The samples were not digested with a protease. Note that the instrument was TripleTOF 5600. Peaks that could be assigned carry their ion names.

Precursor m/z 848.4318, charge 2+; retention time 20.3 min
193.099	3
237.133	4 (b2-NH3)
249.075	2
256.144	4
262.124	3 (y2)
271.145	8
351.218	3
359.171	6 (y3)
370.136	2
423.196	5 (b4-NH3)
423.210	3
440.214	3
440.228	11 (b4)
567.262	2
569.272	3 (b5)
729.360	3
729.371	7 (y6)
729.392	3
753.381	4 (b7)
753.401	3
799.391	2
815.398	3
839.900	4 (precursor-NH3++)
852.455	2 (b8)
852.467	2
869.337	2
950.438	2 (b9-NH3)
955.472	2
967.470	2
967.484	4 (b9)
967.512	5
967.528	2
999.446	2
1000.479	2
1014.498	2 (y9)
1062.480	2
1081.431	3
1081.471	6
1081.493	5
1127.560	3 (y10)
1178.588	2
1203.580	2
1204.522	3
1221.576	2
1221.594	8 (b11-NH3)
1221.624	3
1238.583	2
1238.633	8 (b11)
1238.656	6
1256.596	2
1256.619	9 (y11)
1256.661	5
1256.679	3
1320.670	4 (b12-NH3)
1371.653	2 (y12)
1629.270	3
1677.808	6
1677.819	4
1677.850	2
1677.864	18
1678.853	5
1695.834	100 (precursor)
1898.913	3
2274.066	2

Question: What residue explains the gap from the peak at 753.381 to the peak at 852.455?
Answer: Here the gap is 99.074, a match for valine (V) with its residue mass of 99.068.

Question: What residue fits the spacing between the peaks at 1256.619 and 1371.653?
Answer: That is a gap of 115.034, so it matches aspartate (D) (residue mass 115.027).

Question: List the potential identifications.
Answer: RPADEIAVDRDVPWG
Estimated confidence: 0.99

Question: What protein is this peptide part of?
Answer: Fascin (FSCN1, Q16658), residues 158 to 172.

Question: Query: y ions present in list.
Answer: y2, y3, y6, y9, y10, y11 and y12.